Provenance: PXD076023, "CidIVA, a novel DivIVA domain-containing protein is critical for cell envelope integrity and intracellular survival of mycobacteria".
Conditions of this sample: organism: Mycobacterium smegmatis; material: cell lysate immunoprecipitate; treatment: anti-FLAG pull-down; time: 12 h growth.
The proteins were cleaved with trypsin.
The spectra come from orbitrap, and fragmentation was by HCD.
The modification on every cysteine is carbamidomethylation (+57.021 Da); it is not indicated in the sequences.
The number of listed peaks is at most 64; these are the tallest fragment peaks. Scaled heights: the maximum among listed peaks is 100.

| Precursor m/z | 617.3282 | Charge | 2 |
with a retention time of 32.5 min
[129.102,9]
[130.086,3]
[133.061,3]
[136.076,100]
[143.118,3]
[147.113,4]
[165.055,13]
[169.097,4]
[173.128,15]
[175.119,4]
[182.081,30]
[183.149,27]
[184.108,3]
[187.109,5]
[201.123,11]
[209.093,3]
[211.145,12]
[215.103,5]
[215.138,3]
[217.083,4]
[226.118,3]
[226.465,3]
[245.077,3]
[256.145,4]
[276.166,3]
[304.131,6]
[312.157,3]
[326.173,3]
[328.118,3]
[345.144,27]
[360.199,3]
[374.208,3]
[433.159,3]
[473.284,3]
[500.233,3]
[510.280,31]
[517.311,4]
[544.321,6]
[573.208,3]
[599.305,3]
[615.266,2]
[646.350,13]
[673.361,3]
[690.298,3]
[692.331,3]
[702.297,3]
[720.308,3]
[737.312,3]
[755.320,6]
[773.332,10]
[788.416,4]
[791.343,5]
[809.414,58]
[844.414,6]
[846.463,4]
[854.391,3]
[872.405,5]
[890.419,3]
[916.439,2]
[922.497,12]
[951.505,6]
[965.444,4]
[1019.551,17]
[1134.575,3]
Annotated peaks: 175.119: y1 +R; 276.166: y2 +T; 517.311: y4 +QI; 646.350: y5 +E; 809.414: y6 +Y; 922.497: y7 +I; 1019.551: y8 +P; 510.280: y8^2; 1134.575: y9 +D; 215.103: b2 +VD; 312.157: b3 +P; 187.109: a2; 183.149: internal PI-CO; 211.145: internal PI; 215.138: internal IT; 326.173: internal DPI; 374.208: internal PIY; 136.076: Imm-Y
Top candidate: VDPIYEQITR
Chance of being right: 0.99
Mods: none | Chemical formula: C55H88N14O18 | Calculated monoisotopic mass: 1232.6401 Da | Intensity explained: 54% | Bond coverage: 8 of 9 | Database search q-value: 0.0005 | Neutral mass: 1232.642 Da | Order not fixed by the main ion series: Q7-I8